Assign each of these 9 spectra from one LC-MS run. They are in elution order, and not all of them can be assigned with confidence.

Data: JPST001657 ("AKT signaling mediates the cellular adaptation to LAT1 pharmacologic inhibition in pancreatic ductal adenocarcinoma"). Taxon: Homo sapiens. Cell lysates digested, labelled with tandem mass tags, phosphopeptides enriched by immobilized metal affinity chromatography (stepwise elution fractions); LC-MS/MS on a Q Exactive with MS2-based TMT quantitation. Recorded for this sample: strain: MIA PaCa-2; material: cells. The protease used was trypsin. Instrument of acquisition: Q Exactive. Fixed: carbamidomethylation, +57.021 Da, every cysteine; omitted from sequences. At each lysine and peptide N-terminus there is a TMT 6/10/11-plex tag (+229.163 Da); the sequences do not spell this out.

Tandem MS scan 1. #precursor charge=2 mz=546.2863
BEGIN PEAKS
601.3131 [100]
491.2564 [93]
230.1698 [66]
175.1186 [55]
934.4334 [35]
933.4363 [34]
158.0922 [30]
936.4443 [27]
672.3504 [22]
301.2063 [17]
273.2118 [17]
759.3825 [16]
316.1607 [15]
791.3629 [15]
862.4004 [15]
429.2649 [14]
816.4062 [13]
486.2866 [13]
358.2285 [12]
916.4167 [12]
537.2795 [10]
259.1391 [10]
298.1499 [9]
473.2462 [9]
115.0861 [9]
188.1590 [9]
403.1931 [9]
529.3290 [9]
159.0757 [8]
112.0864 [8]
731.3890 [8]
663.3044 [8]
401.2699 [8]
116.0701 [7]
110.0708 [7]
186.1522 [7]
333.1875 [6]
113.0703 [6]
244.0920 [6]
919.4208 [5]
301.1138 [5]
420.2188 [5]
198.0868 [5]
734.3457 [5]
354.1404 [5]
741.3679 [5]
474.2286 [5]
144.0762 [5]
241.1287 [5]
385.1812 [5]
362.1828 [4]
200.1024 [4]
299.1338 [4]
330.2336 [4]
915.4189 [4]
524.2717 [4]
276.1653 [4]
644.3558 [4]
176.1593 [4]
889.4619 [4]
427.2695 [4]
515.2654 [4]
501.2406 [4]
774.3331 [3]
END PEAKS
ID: AGAGDASGTR, 0.99
Precursor error: +1.0 ppm
Cleavages seen: 9 of 9
Protein: Very-long-chain (3R)-3-hydroxyacyl-CoA dehydratase 2 (HACD2, Q6Y1H2)
Residues the ladder does not order: none
Peaks accounted for:
BEGIN PEAKS
601.3131 [100] <b5>
491.2564 [93] <y5>
230.1698 [66] <cleaved tag>
175.1186 [55] <y1>
934.4334 [35] <?>
933.4363 [34] <?>
158.0922 [30] <y1-NH3>
936.4443 [27] <?>
672.3504 [22] <b6>
301.2063 [17] <b1>
273.2118 [17] <a1>
759.3825 [16] <b7>
316.1607 [15] <y3-NH3>
791.3629 [15] <y9>
862.4004 [15] <?>
429.2649 [14] <b3>
816.4062 [13] <b8>
486.2866 [13] <b4>
358.2285 [12] <b2>
916.4167 [12] <?>
537.2795 [10] <p-H2O^2>
259.1391 [10] <y2-NH3>
298.1499 [9] <?>
473.2462 [9] <y5-H2O>
115.0861 [9] <?>
188.1590 [9] <?>
403.1931 [9] <y4-NH3>
529.3290 [9] <?>
159.0757 [8] <int(AS)>
112.0864 [8] <imm R-NH3>
731.3890 [8] <a7>
663.3044 [8] <y7>
401.2699 [8] <a3>
116.0701 [7] <?>
110.0708 [7] <?>
186.1522 [7] <?>
333.1875 [6] <y3>
113.0703 [6] <?>
244.0920 [6] <int(AGD)>
919.4208 [5] <?>
301.1138 [5] <int(GAGD)>
420.2188 [5] <y4>
198.0868 [5] <?>
734.3457 [5] <y8>
354.1404 [5] <?>
741.3679 [5] <b7-H2O>
474.2286 [5] <y5-NH3>
144.0762 [5] <?>
241.1287 [5] <?>
385.1812 [5] <?>
362.1828 [4] <?>
200.1024 [4] <?>
299.1338 [4] <?>
330.2336 [4] <a2>
915.4189 [4] <?>
524.2717 [4] <?>
276.1653 [4] <y2>
644.3558 [4] <a6>
176.1593 [4] <?>
889.4619 [4] <?>
427.2695 [4] <?>
515.2654 [4] <?>
501.2406 [4] <?>
774.3331 [3] <y9-NH3>
END PEAKS

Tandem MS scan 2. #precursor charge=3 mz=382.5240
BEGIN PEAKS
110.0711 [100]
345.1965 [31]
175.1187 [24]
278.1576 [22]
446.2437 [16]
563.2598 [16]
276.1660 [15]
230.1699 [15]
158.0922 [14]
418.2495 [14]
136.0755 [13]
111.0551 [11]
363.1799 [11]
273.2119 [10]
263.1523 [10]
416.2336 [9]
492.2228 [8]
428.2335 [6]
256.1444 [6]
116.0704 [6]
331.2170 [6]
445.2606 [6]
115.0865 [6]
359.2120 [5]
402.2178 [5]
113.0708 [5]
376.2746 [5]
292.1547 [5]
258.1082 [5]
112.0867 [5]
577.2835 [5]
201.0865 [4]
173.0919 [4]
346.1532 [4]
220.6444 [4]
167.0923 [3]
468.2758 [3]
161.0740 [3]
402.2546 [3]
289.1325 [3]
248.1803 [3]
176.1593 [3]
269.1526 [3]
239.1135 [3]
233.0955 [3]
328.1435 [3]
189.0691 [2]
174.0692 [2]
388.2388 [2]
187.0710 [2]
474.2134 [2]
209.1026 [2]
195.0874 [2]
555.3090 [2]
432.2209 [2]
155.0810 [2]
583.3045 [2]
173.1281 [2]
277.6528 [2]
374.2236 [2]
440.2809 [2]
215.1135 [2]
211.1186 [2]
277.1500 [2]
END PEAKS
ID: DTHAEGMR, 0.99
Precursor error: +0.3 ppm
Cleavages seen: 6 of 7
Protein: Kinesin-like protein KIF15 (KIF15, Q9NS87)
Residues the ladder does not order: G6-M7
Peaks accounted for:
BEGIN PEAKS
110.0711 [100] <imm H>
345.1965 [31] <b1>
175.1187 [24] <y1>
278.1576 [22] <?>
446.2437 [16] <b2>
563.2598 [16] <y5>
276.1660 [15] <?>
230.1699 [15] <cleaved tag>
158.0922 [14] <y1-NH3>
418.2495 [14] <a2>
136.0755 [13] <?>
111.0551 [11] <?>
363.1799 [11] <y3>
273.2119 [10] <?>
263.1523 [10] <?>
416.2336 [9] <?>
492.2228 [8] <y4>
428.2335 [6] <b2-H2O>
256.1444 [6] <?>
116.0704 [6] <?>
331.2170 [6] <?>
445.2606 [6] <?>
115.0865 [6] <?>
359.2120 [5] <?>
402.2178 [5] <?>
113.0708 [5] <?>
376.2746 [5] <?>
292.1547 [5] <b3^2>
258.1082 [5] <int(AEG)>
112.0867 [5] <imm R-NH3>
577.2835 [5] <?>
201.0865 [4] <int(AE)>
173.0919 [4] <int(AE-CO)>
346.1532 [4] <y3-NH3>
220.6444 [4] <?>
167.0923 [3] <?>
468.2758 [3] <?>
161.0740 [3] <int(GM-CO)>
402.2546 [3] <?>
289.1325 [3] <y2-NH3>
248.1803 [3] <?>
176.1593 [3] <?>
269.1526 [3] <?>
239.1135 [3] <int(TH)>
233.0955 [3] <?>
328.1435 [3] <?>
189.0691 [2] <int(GM)>
174.0692 [2] <?>
388.2388 [2] <?>
187.0710 [2] <int(EG)>
474.2134 [2] <y4-H2O>
209.1026 [2] <int(HA)>
195.0874 [2] <?>
555.3090 [2] <a3>
432.2209 [2] <?>
155.0810 [2] <?>
583.3045 [2] <b3>
173.1281 [2] <?>
277.6528 [2] <?>
374.2236 [2] <?>
440.2809 [2] <?>
215.1135 [2] <?>
211.1186 [2] <int(TH-CO)>
277.1500 [2] <?>
END PEAKS

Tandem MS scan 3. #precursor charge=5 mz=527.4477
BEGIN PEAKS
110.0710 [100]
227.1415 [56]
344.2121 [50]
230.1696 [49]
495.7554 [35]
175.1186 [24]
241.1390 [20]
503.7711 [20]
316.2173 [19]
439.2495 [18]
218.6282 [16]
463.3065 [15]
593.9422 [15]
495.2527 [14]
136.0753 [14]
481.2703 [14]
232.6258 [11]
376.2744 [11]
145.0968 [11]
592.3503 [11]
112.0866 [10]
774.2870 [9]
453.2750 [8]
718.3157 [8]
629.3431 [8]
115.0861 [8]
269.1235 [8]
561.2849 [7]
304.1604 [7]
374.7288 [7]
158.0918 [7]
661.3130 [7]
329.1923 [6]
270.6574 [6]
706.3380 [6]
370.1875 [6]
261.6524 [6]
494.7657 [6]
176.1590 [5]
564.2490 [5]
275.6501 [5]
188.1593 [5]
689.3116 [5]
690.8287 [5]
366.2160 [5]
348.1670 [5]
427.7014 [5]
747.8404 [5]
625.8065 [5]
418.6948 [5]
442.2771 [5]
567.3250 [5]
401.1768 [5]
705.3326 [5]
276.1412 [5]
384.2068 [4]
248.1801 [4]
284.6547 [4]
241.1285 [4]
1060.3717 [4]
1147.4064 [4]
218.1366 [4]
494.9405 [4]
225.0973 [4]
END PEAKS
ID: NHSGNDERDEEDEERESK, 0.99
Precursor error: +0.7 ppm
Cleavages seen: 14 of 17
Protein: PHD finger protein 6 (PHF6, Q8IWS0)
Residues the ladder does not order: G4-N5, E7-R8, D9-E10
Peaks accounted for:
BEGIN PEAKS
110.0710 [100] <imm H>
227.1415 [56] <?>
344.2121 [50] <b1>
230.1696 [49] <cleaved tag>
495.7554 [35] <?>
175.1186 [24] <?>
241.1390 [20] <b2^2>
503.7711 [20] <y6^2>
316.2173 [19] <a1>
439.2495 [18] <y5^2>
218.6282 [16] <?>
463.3065 [15] <y2>
593.9422 [15] <y12^3>
495.2527 [14] <y6-NH3^2>
136.0753 [14] <?>
481.2703 [14] <b2>
232.6258 [11] <b2-NH3^2>
376.2744 [11] <y1>
145.0968 [11] <?>
592.3503 [11] <y3>
112.0866 [10] <imm R-NH3>
774.2870 [9] <?>
453.2750 [8] <a2>
718.3157 [8] <y16^3>
629.3431 [8] <?>
115.0861 [8] <?>
269.1235 [8] <?>
561.2849 [7] <y7^2>
304.1604 [7] <b4-H2O^2>
374.7288 [7] <y4^2>
158.0918 [7] <?>
661.3130 [7] <?>
329.1923 [6] <?>
270.6574 [6] <?>
706.3380 [6] <?>
370.1875 [6] <b5^2>
261.6524 [6] <?>
494.7657 [6] <y6-H2O^2>
176.1590 [5] <?>
564.2490 [5] <?>
275.6501 [5] <b3-H2O^2>
188.1593 [5] <?>
689.3116 [5] <y15^3>
690.8287 [5] <?>
366.2160 [5] <y4-NH3^2>
348.1670 [5] <?>
427.7014 [5] <b6^2>
747.8404 [5] <y10^2>
625.8065 [5] <y8^2>
418.6948 [5] <b6-H2O^2>
442.2771 [5] <?>
567.3250 [5] <?>
401.1768 [5] <int(DER)>
705.3326 [5] <?>
276.1412 [5] <b3-NH3^2>
384.2068 [4] <?>
248.1801 [4] <?>
284.6547 [4] <b3^2>
241.1285 [4] <?>
1060.3717 [4] <?>
1147.4064 [4] <?>
218.1366 [4] <?>
494.9405 [4] <?>
225.0973 [4] <int(HS)>
END PEAKS

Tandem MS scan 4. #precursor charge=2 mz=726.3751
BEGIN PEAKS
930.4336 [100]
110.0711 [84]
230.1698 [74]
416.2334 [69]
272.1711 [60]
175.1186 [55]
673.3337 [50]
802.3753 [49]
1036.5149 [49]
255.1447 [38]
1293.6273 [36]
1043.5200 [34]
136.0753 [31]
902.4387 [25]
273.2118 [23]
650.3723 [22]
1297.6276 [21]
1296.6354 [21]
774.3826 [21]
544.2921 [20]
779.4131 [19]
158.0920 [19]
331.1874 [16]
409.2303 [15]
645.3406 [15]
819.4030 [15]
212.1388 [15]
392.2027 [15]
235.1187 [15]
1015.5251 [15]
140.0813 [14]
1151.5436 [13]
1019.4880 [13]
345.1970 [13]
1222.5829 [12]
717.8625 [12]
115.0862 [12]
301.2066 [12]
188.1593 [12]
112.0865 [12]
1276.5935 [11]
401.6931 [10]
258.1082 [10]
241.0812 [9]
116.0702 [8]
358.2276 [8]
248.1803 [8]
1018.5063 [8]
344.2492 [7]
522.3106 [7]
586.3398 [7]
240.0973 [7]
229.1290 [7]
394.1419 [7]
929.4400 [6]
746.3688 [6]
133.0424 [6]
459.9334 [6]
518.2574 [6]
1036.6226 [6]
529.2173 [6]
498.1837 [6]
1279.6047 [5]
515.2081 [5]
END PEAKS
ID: ADQEEQIHPR, 0.99
Precursor error: -0.8 ppm
Cleavages seen: 9 of 9
Protein: LIM domain and actin-binding protein 1 (LIMA1, Q9UHB6)
Residues the ladder does not order: none
Peaks accounted for:
BEGIN PEAKS
930.4336 [100] <b6>
110.0711 [84] <imm H>
230.1698 [74] <cleaved tag>
416.2334 [69] <b2>
272.1711 [60] <y2>
175.1186 [55] <y1>
673.3337 [50] <b4>
802.3753 [49] <b5>
1036.5149 [49] <y8>
255.1447 [38] <y2-NH3>
1293.6273 [36] <?>
1043.5200 [34] <b7>
136.0753 [31] <?>
902.4387 [25] <a6>
273.2118 [23] <a1>
650.3723 [22] <y5>
1297.6276 [21] <?>
1296.6354 [21] <?>
774.3826 [21] <a5>
544.2921 [20] <b3>
779.4131 [19] <y6>
158.0920 [19] <y1-NH3>
331.1874 [16] <?>
409.2303 [15] <y3>
645.3406 [15] <a4>
819.4030 [15] <?>
212.1388 [15] <?>
392.2027 [15] <y3-NH3>
235.1187 [15] <int(HP)>
1015.5251 [15] <a7>
140.0813 [14] <?>
1151.5436 [13] <y9>
1019.4880 [13] <y8-NH3>
345.1970 [13] <?>
1222.5829 [12] <?>
717.8625 [12] <p-NH3^2>
115.0862 [12] <?>
301.2066 [12] <b1>
188.1593 [12] <?>
112.0865 [12] <imm R-NH3>
1276.5935 [11] <?>
401.6931 [10] <?>
258.1082 [10] <int(QE)>
241.0812 [9] <?>
116.0702 [8] <?>
358.2276 [8] <?>
248.1803 [8] <?>
1018.5063 [8] <y8-H2O>
344.2492 [7] <?>
522.3106 [7] <y4>
586.3398 [7] <?>
240.0973 [7] <int(QE-H2O)>
229.1290 [7] <?>
394.1419 [7] <?>
929.4400 [6] <?>
746.3688 [6] <?>
133.0424 [6] <?>
459.9334 [6] <?>
518.2574 [6] <?>
1036.6226 [6] <?>
529.2173 [6] <?>
498.1837 [6] <?>
1279.6047 [5] <?>
515.2081 [5] <int(QEEQ)>
END PEAKS

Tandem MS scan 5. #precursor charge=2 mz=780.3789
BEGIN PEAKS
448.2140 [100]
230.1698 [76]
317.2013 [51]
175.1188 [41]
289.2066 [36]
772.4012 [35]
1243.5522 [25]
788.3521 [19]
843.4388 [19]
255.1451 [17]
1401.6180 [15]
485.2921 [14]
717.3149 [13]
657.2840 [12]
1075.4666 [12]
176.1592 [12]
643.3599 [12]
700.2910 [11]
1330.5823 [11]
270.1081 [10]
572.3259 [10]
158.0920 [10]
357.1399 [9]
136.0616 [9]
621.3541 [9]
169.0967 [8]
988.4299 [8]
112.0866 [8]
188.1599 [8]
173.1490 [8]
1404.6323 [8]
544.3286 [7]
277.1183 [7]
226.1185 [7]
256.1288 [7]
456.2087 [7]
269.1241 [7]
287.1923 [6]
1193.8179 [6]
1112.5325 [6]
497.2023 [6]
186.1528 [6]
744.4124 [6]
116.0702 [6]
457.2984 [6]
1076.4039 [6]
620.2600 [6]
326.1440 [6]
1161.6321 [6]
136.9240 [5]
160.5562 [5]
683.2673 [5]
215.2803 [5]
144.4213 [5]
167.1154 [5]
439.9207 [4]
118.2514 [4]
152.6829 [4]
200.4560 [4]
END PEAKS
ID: SPASAEAPGDSGER, 0.99
Precursor error: +0.4 ppm
Cleavages seen: 9 of 13
Protein: Zinc finger protein 511 (ZNF511, Q8NB15)
Residues the ladder does not order: P2-A3, G9-D10, S11-E13
Peaks accounted for:
BEGIN PEAKS
448.2140 [100] <y4>
230.1698 [76] <cleaved tag>
317.2013 [51] <b1>
175.1188 [41] <y1>
289.2066 [36] <a1>
772.4012 [35] <b6>
1243.5522 [25] <y13>
788.3521 [19] <y8>
843.4388 [19] <b7>
255.1451 [17] <?>
1401.6180 [15] <?>
485.2921 [14] <b3>
717.3149 [13] <y7>
657.2840 [12] <?>
1075.4666 [12] <y11>
176.1592 [12] <?>
643.3599 [12] <b5>
700.2910 [11] <y7-NH3>
1330.5823 [11] <?>
270.1081 [10] <int(PGD)>
572.3259 [10] <b4>
158.0920 [10] <y1-NH3>
357.1399 [9] <int(PGDS)>
136.0616 [9] <?>
621.3541 [9] <?>
169.0967 [8] <int(PA)>
988.4299 [8] <y10>
112.0866 [8] <imm R-NH3>
188.1599 [8] <?>
173.1490 [8] <?>
1404.6323 [8] <?>
544.3286 [7] <a4>
277.1183 [7] <?>
226.1185 [7] <int(APG)>
256.1288 [7] <int(PAS)>
456.2087 [7] <int(PASAE)>
269.1241 [7] <?>
287.1923 [6] <?>
1193.8179 [6] <?>
1112.5325 [6] <b10>
497.2023 [6] <?>
186.1528 [6] <?>
744.4124 [6] <a6>
116.0702 [6] <?>
457.2984 [6] <a3>
1076.4039 [6] <?>
620.2600 [6] <y6>
326.1440 [6] <?>
1161.6321 [6] <?>
136.9240 [5] <?>
160.5562 [5] <?>
683.2673 [5] <?>
215.2803 [5] <?>
144.4213 [5] <?>
167.1154 [5] <?>
439.9207 [4] <?>
118.2514 [4] <?>
152.6829 [4] <?>
200.4560 [4] <?>
END PEAKS

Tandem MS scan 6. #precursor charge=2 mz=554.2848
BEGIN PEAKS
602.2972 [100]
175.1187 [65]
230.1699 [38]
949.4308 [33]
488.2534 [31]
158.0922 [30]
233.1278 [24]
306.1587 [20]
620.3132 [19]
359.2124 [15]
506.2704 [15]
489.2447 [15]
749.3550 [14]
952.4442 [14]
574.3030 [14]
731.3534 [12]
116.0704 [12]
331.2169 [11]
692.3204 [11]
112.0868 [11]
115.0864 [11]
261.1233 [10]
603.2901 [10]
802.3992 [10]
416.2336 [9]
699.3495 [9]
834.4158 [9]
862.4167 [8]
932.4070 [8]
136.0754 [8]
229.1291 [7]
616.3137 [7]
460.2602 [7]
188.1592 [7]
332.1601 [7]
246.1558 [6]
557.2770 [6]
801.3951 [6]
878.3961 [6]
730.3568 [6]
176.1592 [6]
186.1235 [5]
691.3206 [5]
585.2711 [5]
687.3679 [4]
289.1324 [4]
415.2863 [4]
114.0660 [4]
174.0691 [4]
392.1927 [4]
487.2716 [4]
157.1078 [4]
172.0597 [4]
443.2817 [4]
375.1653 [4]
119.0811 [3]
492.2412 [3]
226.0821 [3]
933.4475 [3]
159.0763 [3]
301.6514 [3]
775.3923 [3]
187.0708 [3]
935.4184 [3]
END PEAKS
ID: EENPYAR, 0.99
Precursor error: -0.8 ppm
Cleavages seen: 6 of 6
Protein: Pituitary tumor-transforming gene 1 protein-interacting protein (PTTG1IP, P53801)
Residues the ladder does not order: none
Peaks accounted for:
BEGIN PEAKS
602.2972 [100] <b3>
175.1187 [65] <y1>
230.1699 [38] <cleaved tag>
949.4308 [33] <?>
488.2534 [31] <b2>
158.0922 [30] <y1-NH3>
233.1278 [24] <int(PY-CO)>
306.1587 [20] <?>
620.3132 [19] <y5>
359.2124 [15] <b1>
506.2704 [15] <y4>
489.2447 [15] <y4-NH3>
749.3550 [14] <y6>
952.4442 [14] <?>
574.3030 [14] <a3>
731.3534 [12] <?>
116.0704 [12] <?>
331.2169 [11] <a1>
692.3204 [11] <?>
112.0868 [11] <imm R-NH3>
115.0864 [11] <?>
261.1233 [10] <int(PY)>
603.2901 [10] <y5-NH3>
802.3992 [10] <?>
416.2336 [9] <?>
699.3495 [9] <b4>
834.4158 [9] <a5>
862.4167 [8] <b5>
932.4070 [8] <?>
136.0754 [8] <imm Y>
229.1291 [7] <y2-NH3>
616.3137 [7] <?>
460.2602 [7] <a2>
188.1592 [7] <?>
332.1601 [7] <int(PYA)>
246.1558 [6] <y2>
557.2770 [6] <?>
801.3951 [6] <?>
878.3961 [6] <?>
730.3568 [6] <?>
176.1592 [6] <?>
186.1235 [5] <?>
691.3206 [5] <?>
585.2711 [5] <b3-NH3>
687.3679 [4] <?>
289.1324 [4] <?>
415.2863 [4] <?>
114.0660 [4] <?>
174.0691 [4] <?>
392.1927 [4] <y3-NH3>
487.2716 [4] <?>
157.1078 [4] <y1-H2O>
172.0597 [4] <?>
443.2817 [4] <?>
375.1653 [4] <int(NPY)>
119.0811 [3] <?>
492.2412 [3] <?>
226.0821 [3] <?>
933.4475 [3] <b6>
159.0763 [3] <?>
301.6514 [3] <?>
775.3923 [3] <?>
187.0708 [3] <?>
935.4184 [3] <?>
END PEAKS

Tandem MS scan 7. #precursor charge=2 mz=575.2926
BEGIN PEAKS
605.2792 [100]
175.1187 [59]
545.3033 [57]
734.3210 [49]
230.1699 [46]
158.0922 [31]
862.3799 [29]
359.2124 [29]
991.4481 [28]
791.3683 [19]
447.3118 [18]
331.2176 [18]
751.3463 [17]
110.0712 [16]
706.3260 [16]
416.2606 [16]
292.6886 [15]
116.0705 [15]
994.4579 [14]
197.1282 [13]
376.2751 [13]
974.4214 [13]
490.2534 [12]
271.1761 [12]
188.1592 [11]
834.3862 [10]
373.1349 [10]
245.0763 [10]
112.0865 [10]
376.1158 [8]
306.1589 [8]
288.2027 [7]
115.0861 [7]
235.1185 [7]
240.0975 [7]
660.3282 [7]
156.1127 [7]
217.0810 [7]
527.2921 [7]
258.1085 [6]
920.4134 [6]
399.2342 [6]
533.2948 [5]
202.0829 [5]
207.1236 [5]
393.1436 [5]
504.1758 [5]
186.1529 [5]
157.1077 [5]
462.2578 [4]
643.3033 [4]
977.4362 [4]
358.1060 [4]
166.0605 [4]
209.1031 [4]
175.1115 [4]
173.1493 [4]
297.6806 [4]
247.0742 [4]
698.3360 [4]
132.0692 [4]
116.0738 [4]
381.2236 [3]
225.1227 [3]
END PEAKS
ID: EMDEQIR, 0.99
Precursor error: +0.7 ppm
Cleavages seen: 6 of 6
Residues the ladder does not order: none
Peaks accounted for:
BEGIN PEAKS
605.2792 [100] <b3>
175.1187 [59] <y1>
545.3033 [57] <y4>
734.3210 [49] <b4>
230.1699 [46] <cleaved tag>
158.0922 [31] <y1-NH3>
862.3799 [29] <b5>
359.2124 [29] <b1>
991.4481 [28] <?>
791.3683 [19] <y6>
447.3118 [18] <?>
331.2176 [18] <a1>
751.3463 [17] <?>
110.0712 [16] <?>
706.3260 [16] <a4>
416.2606 [16] <y3>
292.6886 [15] <?>
116.0705 [15] <?>
994.4579 [14] <?>
197.1282 [13] <?>
376.2751 [13] <?>
974.4214 [13] <?>
490.2534 [12] <b2>
271.1761 [12] <y2-NH3>
188.1592 [11] <?>
834.3862 [10] <a5>
373.1349 [10] <int(DEQ)>
245.0763 [10] <int(DE)>
112.0865 [10] <imm R-NH3>
376.1158 [8] <int(MDE)>
306.1589 [8] <?>
288.2027 [7] <y2>
115.0861 [7] <?>
235.1185 [7] <?>
240.0975 [7] <int(EQ-H2O)>
660.3282 [7] <y5>
156.1127 [7] <?>
217.0810 [7] <int(DE-CO)>
527.2921 [7] <y4-H2O>
258.1085 [6] <int(EQ)>
920.4134 [6] <?>
399.2342 [6] <y3-NH3>
533.2948 [5] <?>
202.0829 [5] <?>
207.1236 [5] <?>
393.1436 [5] <?>
504.1758 [5] <int(MDEQ)>
186.1529 [5] <?>
157.1077 [5] <y1-H2O>
462.2578 [4] <a2>
643.3033 [4] <y5-NH3>
977.4362 [4] <?>
358.1060 [4] <int(MDE-H2O)>
166.0605 [4] <?>
209.1031 [4] <?>
175.1115 [4] <?>
173.1493 [4] <?>
297.6806 [4] <?>
247.0742 [4] <int(MD)>
698.3360 [4] <?>
132.0692 [4] <?>
116.0738 [4] <?>
381.2236 [3] <?>
225.1227 [3] <?>
END PEAKS

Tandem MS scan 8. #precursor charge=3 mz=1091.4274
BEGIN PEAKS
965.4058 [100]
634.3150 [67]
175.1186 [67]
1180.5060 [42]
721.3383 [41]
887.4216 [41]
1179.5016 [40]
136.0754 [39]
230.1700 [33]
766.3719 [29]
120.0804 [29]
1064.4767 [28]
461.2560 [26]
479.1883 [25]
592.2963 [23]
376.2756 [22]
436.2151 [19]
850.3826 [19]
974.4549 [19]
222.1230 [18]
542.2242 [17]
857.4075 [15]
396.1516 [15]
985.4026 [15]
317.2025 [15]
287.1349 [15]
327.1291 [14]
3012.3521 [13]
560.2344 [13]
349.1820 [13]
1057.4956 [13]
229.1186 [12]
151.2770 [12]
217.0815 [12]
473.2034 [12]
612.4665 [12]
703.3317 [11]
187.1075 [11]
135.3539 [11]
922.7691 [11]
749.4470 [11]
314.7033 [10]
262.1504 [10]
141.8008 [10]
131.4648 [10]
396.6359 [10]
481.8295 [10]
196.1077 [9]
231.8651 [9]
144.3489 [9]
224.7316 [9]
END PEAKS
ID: SGSMEEDVDTS(ph)PGGDYYTSPSS(ph)PTSSSR, 0.50 / SGSMEEDVDTSPGGDYYT(ph)SPSS(ph)PTSSSR, 0.15 / SGSMEEDVDTSPGGDY(ph)YTSPSS(ph)PTSSSR, 0.15 / SGSMEEDVDTSPGGDYY(ph)TSPSS(ph)PTSSSR, 0.10
Protein: Nuclear factor 1 C-type (NFIC, P08651)
Peaks accounted for for the leading candidate:
BEGIN PEAKS
965.4058 [100] <b7>
634.3150 [67] <y6>
175.1186 [67] <y1>
1180.5060 [42] <b9 13C>
721.3383 [41] <b5>
887.4216 [41] <y9-H3PO4>
1179.5016 [40] <b9>
136.0754 [39] <imm Y>
230.1700 [33] <cleaved tag>
766.3719 [29] <?>
120.0804 [29] <?>
1064.4767 [28] <b8>
461.2560 [26] <b3>
479.1883 [25] <?>
592.2963 [23] <b4>
376.2756 [22] <?>
436.2151 [19] <y4>
850.3826 [19] <b6>
974.4549 [19] <y10-H3PO4>
222.1230 [18] <?>
542.2242 [17] <?>
857.4075 [15] <?>
396.1516 [15] <?>
985.4026 [15] <y9>
317.2025 [15] <b1>
287.1349 [15] <?>
327.1291 [14] <int(PGGD)>
3012.3521 [13] <?>
560.2344 [13] <?>
349.1820 [13] <y3>
1057.4956 [13] <?>
229.1186 [12] <?>
151.2770 [12] <?>
217.0815 [12] <int(DT)>
473.2034 [12] <?>
612.4665 [12] <?>
703.3317 [11] <b5-H2O>
187.1075 [11] <?>
135.3539 [11] <?>
922.7691 [11] <?>
749.4470 [11] <?>
314.7033 [10] <?>
262.1504 [10] <y2>
141.8008 [10] <?>
131.4648 [10] <?>
396.6359 [10] <?>
481.8295 [10] <?>
196.1077 [9] <?>
231.8651 [9] <?>
144.3489 [9] <?>
224.7316 [9] <?>
END PEAKS

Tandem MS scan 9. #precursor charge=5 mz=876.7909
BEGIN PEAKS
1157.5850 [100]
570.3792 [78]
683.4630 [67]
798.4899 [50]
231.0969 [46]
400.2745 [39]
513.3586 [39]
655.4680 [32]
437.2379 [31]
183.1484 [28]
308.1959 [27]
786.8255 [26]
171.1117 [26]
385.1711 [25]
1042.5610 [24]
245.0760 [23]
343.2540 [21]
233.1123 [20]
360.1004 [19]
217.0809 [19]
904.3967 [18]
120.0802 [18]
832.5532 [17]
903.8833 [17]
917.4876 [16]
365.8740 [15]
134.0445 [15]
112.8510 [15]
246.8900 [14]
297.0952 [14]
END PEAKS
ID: LGLGIDEDDPTADDTSAAVTEEMPPLEGDDDTSRMEEVD, 0.90
Precursor error: +0.6 ppm
Cleavages seen: 10 of 38
Protein: Heat shock protein HSP 90-alpha (HSP90AA1, P07900)
Residues the ladder does not order: E7-D8, P10-E37
Peaks accounted for:
BEGIN PEAKS
1157.5850 [100] <b9>
570.3792 [78] <b4>
683.4630 [67] <b5>
798.4899 [50] <b6>
231.0969 [46] <int(TE)>
400.2745 [39] <b2>
513.3586 [39] <b3>
655.4680 [32] <a5>
437.2379 [31] <int(PPLE)>
183.1484 [28] <?>
308.1959 [27] <int(PPL)>
786.8255 [26] <?>
171.1117 [26] <int(GL)>
385.1711 [25] <int(DPTA)>
1042.5610 [24] <b8>
245.0760 [23] <int(DE)>
343.2540 [21] <b1>
233.1123 [20] <y2>
360.1004 [19] <int(DED)>
217.0809 [19] <int(DT)>
904.3967 [18] <?>
120.0802 [18] <?>
832.5532 [17] <?>
903.8833 [17] <?>
917.4876 [16] <?>
365.8740 [15] <?>
134.0445 [15] <y1>
112.8510 [15] <?>
246.8900 [14] <?>
297.0952 [14] <?>
END PEAKS